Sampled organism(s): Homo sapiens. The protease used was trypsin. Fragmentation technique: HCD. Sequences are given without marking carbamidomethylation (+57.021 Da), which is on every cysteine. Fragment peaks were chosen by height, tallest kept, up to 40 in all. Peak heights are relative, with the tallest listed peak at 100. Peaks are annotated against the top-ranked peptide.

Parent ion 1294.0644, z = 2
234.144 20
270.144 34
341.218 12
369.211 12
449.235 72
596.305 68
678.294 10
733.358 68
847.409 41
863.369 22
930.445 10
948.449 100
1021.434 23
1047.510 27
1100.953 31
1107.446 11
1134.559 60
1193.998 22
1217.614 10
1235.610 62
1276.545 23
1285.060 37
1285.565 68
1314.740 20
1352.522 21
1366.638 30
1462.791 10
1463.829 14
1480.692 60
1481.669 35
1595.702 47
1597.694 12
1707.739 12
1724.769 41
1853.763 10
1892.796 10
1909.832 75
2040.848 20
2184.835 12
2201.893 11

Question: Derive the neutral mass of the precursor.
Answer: Evaluating 2 × (m/z − 1.00728) gives 2586.114 Da.

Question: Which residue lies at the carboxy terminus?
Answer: Lysine (K).

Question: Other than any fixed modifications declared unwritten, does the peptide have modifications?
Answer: Nope.

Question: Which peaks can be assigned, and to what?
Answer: y2 +SK (234.144); y4 +SQ (449.235); y5 +F (596.305); y6 +H (733.358); y7 +N (847.409); y8 +T (948.449); y9 +V (1047.510); y10 +S (1134.559); y11 +T (1235.610); y12 +M (1366.638); y13 +N (1480.692); y14 +D (1595.702); y15 +E (1724.769); y17 +GQ (1909.832); y18 +M (2040.848); y19(2+) +C (1100.953); y21(2+) +SV (1193.998); b6 (678.294); b8 +GQ (863.369); b10 +ED (1107.446); b12 +NM (1352.522); y8-H2O (930.445); y11-H2O (1217.614); y15-NH3 (1707.739); y17-NH3 (1892.796); b3-H2O (270.144); b4-H2O (369.211); parent-H2O(2+) (1285.060); parent-NH3(2+) (1285.565)

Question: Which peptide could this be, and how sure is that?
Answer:
  LSSVCMGQEDNMTSVTNHFSQSK, 99%

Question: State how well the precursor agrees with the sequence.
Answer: Error -0.2 ppm vs. calculated m/z 1294.0647.